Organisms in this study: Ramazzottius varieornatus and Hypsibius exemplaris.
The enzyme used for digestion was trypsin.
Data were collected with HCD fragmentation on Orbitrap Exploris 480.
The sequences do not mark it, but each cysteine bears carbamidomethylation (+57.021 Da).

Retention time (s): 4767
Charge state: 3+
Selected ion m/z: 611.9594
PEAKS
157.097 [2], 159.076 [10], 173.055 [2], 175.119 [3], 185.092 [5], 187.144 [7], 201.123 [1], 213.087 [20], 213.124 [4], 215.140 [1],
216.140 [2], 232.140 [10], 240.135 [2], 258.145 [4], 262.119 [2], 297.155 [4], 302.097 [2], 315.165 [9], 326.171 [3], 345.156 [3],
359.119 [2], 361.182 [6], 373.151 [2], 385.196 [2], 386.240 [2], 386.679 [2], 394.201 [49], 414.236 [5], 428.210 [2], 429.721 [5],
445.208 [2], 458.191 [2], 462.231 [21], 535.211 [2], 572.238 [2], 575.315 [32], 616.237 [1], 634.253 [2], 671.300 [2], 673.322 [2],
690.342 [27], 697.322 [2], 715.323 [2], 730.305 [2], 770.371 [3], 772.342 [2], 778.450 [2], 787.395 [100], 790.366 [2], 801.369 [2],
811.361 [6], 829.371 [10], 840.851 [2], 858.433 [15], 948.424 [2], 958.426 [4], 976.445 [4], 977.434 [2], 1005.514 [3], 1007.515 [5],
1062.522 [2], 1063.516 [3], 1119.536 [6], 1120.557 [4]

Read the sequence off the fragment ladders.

From precursor m/z 611.9594 and charge 3+, the neutral mass comes to 1832.856 Da.

Series: y; read from: C-terminus; start: water plus a proton (19.018):
y1 175.119: +156.101 = R
y2 232.140: +57.021 = G
y3 361.182: +129.042 = E
y4 462.231: +101.049 = T
y5 575.315: +113.084 = L/I
y6 690.342: +115.027 = D
y7 787.395: +97.053 = P
y8 858.433: +71.038 = A
y10 1062.522: +204.089 = possibly F + G (order not shown)
y11 1119.536: +57.014 = G
Last y -> MH+ (whole peptide): 714.33 = a stretch that the mass alone does not identify

Series: b; read from: N-terminus; start: a proton (1.007):
b2 159.076: +158.069 = possibly A + S, or G + T (order not shown)
b3 258.145: +99.069 = V
b4 315.165: +57.020 = G
b5 414.236: +99.071 = V
b(n) 715.323: +301.087 = possibly D + W (order not shown)
b(n) 772.342: +57.019 = G
b(n) 829.371: +57.029 = G
b(n) 976.445: +147.074 = F

From these steps alone: <gap 158.069>VGV<gap 301.087>GGFAPDLTEGR. Mass does not tell L from I, so L stands for either.

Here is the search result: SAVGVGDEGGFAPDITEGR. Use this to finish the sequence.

- SA: calculated 158.069, observed 158.069
- GDE: calculated 301.091, observed 301.087
The whole peptide comes to 1832.854 Da, against 1832.856 measured.

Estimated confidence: confident, 99%
Assigned peaks: int. VG 157.097 | b2 159.076 | int. GD 173.055 | y1 175.119 | int. PD-CO 185.092 | int. IT-CO 187.144 | int. PD 213.087 | int. IT 215.140 | y2 232.140 | b3-H2O 240.135 | b3 258.145 | int. GGF 262.119 | b4-H2O 297.155 | int. GDE 302.097 | b4 315.165 | int. PDI 326.171 | int. GDEG 359.119 | y3 361.182 | y7-H2O(2+) 385.196 | a5 386.240 | y7(2+) 394.201 | b5 414.236 | y8(2+) 429.721 | y4-NH3 445.208 | y4 462.231 | y5 575.315 | y6-NH3 673.322 | y6 690.342 | b8-H2O 697.322 | b8 715.323 | y7-NH3 770.371 | b9 772.342 | y7 787.395 | a10 801.369 | b10-H2O 811.361 | b10 829.371 | y8 858.433 | b11-H2O 958.426 | b11 976.445 | y10 1062.522 | y11 1119.536